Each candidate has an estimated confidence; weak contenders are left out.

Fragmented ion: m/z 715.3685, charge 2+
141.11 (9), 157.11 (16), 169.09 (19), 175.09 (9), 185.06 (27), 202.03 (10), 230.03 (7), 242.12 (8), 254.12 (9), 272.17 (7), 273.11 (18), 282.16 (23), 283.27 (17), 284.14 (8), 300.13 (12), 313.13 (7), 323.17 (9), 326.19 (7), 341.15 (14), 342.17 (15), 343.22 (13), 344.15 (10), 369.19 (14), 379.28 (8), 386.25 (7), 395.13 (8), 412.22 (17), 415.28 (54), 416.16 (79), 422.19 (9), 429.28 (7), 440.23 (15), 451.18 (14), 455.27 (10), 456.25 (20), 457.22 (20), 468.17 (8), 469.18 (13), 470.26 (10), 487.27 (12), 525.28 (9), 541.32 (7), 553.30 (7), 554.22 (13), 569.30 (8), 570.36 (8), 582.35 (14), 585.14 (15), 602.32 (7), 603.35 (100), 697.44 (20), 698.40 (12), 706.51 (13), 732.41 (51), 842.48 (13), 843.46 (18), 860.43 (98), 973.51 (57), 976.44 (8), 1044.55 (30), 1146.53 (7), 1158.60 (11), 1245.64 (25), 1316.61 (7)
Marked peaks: 603.35: y5, 732.41: y6 +E, 860.43: y7 +Q, 973.51: y8 +L, 487.27: y8^2, 1044.55: y9 +A, 1158.60: y10 +N, 1316.61: y12 +AS, 272.17: b3 +LAS, 386.25: b4 +N, 457.22: b5 +A, 570.36: b6 +L, 698.40: b7 +Q, 254.12: b3-H2O, 369.19: b4-NH3, 440.23: b5-NH3, 553.30: b6-NH3, 157.11: a2, 429.28: a5, 185.06: y1 or b2, 1245.64: y11 or b12, 706.51: p-H2O^2
Assignment: LASNALQEPSSFR(+10)
Estimated confidence: 99%
Chemical formula: C55[13C]6H98N14[15N]4O21; Precursor mass error: -0.8 ppm; Cleavages seen: 7 of 12; Taxon: Homo sapiens; Measured neutral mass: 1428.722 Da; Order not fixed by the main ion series: A2-S3, P9-R13

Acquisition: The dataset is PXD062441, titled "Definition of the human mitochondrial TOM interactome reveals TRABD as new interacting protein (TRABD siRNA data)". Source organism: Homo sapiens. Conditions of this sample: strain: HEK293 Flp-In T-REx; material: whole cell lysate; medium: SILAC DMEM high glucose with 10% dialyzed FBS; time: 72 h after siRNA transfection; silac mix: TRABD siRNA versus non-targeting siRNA. The proteins were cleaved with trypsin. Spectra from Orbitrap Ascend, fragmentation method HCD. Fragment m/z values are accurate only to about 0.5.